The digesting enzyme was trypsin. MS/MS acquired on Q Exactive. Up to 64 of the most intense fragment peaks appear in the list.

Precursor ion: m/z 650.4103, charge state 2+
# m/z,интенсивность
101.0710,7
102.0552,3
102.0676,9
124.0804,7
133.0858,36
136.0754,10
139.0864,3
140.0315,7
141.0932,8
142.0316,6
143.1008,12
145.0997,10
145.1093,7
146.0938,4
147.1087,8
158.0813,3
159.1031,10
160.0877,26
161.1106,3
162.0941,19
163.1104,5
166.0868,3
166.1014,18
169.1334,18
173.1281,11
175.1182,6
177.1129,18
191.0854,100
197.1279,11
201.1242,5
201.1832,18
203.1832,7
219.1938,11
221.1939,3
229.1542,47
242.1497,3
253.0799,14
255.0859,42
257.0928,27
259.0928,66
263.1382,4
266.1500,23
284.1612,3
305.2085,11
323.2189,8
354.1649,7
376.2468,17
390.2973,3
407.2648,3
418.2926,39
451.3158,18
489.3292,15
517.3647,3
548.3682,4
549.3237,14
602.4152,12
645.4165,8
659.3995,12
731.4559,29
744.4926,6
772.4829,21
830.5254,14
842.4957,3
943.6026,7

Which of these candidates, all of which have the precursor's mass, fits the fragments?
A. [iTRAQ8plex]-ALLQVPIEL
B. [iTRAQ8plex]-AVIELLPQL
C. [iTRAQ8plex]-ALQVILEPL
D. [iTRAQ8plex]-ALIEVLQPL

D

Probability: 99%
Labelled peaks: 101.07 -> imm Q, 102.06 -> imm E, 229.15 -> y2+, 305.21 -> intact tag, 376.25 -> b1+, 489.33 -> b2+, 602.42 -> b3+, 731.46 -> b4+, 830.53 -> b5+, 943.60 -> b6+